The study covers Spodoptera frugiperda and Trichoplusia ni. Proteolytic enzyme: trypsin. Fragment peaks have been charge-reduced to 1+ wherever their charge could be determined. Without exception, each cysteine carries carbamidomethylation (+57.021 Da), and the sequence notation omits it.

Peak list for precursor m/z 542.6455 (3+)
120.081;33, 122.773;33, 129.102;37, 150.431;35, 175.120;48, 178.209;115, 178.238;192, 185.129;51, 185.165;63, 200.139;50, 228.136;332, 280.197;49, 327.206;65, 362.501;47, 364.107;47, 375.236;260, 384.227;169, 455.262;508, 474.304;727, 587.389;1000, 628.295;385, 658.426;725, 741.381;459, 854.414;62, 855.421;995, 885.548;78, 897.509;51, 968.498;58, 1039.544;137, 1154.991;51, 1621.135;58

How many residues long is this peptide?
Residue count: 15.

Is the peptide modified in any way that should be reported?
None to report.

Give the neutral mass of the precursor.
Mass (neutral) 1624.915 Da, computed as (m/z − 1.00728) × 3.

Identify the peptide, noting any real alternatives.
KPDESAINLALVSLR
Assignment confidence: 99%

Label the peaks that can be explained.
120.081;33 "none", 122.773;33 "none", 129.102;37 "none", 150.431;35 "none", 175.120;48 "y1+", 178.209;115 "none", 178.238;192 "none", 185.129;51 "int AI", 185.165;63 "none", 200.139;50 "int IN-CO", 228.136;332 "int IN", 280.197;49 "none", 327.206;65 "none", 362.501;47 "none", 364.107;47 "none", 375.236;260 "y3+", 384.227;169 "none", 455.262;508 "none", 474.304;727 "y4+", 587.389;1000 "y5+", 628.295;385 "b6+", 658.426;725 "y6+", 741.381;459 "b7+", 854.414;62 "none", 855.421;995 "b8+", 885.548;78 "y8+", 897.509;51 "none", 968.498;58 "b9+", 1039.544;137 "b10+", 1154.991;51 "none", 1621.135;58 "none"

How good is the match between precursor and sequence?
The calculated value is m/z 542.6455, and the resulting error is -0.1 ppm.

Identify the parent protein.
NOC3-like protein (LOC113501745, A0A7E5WDL3, Trichoplusia ni), residues 348 to 362.

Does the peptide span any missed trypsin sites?
No, none.

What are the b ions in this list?
b6, b7, b8, b9 and b10.